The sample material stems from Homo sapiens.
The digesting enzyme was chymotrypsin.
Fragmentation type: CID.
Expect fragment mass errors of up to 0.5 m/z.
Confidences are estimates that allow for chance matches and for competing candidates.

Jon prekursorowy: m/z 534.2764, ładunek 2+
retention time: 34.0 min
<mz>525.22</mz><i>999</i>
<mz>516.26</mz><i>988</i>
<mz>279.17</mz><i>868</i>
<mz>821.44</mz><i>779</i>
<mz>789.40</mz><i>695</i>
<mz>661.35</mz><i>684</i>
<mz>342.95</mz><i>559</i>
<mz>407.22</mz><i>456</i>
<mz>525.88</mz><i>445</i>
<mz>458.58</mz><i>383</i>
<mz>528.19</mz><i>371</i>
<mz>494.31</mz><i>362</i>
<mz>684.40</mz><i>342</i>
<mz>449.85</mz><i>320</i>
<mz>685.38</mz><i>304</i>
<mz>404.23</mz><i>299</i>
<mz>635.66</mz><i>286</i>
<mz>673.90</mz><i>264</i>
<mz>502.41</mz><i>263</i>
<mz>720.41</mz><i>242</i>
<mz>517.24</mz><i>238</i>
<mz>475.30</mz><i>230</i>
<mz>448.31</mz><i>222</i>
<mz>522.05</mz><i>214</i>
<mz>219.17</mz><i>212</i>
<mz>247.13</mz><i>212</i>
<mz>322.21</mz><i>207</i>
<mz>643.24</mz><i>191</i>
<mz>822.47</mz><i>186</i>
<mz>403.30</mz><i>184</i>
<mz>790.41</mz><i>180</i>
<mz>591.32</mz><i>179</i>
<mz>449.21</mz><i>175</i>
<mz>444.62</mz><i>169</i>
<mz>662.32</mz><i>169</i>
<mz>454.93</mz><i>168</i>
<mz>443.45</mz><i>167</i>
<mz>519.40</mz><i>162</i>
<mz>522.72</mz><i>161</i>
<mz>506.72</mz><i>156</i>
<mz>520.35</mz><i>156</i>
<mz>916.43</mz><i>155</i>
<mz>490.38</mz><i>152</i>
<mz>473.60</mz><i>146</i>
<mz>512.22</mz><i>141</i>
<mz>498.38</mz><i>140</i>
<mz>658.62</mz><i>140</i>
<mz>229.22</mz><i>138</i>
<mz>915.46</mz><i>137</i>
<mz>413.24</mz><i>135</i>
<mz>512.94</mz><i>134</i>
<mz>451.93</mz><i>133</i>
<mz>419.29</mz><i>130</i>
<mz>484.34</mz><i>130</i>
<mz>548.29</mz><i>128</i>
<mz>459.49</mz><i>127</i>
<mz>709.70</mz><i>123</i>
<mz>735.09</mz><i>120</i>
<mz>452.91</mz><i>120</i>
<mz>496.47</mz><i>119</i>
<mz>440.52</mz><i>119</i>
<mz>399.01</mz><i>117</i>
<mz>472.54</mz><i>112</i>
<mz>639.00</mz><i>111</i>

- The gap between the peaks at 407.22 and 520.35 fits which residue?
  The observed gap, 113.13, agrees with the residue mass of leucine or isoleucine (L/I), 113.08.

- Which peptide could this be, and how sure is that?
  {"M(+15.99)VTEALKPY": 0.99}

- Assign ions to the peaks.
  a2 (219.17); b2 (247.13); y2 (279.17); y3 (407.22); y4 (520.35); p-H2O^2 (525.22); b5 (548.29); y5 (591.32); b6-H2O (643.24); b6 (661.35); b6 iso1 (662.32); y6 (720.41); b7 (789.40); b7 iso1 (790.41); y7 (821.44); y7 iso1 (822.47)

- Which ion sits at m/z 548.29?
  The peak at m/z 548.29 is assigned to b5, which represents the first 5 residues (MVTEA), charge 1+.

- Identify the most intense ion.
  The peak at m/z 525.22 is assigned to p-H2O^2, which represents the whole peptide after loss of water.

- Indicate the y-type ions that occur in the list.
  y2, y3, y4, y5, y6 and y7.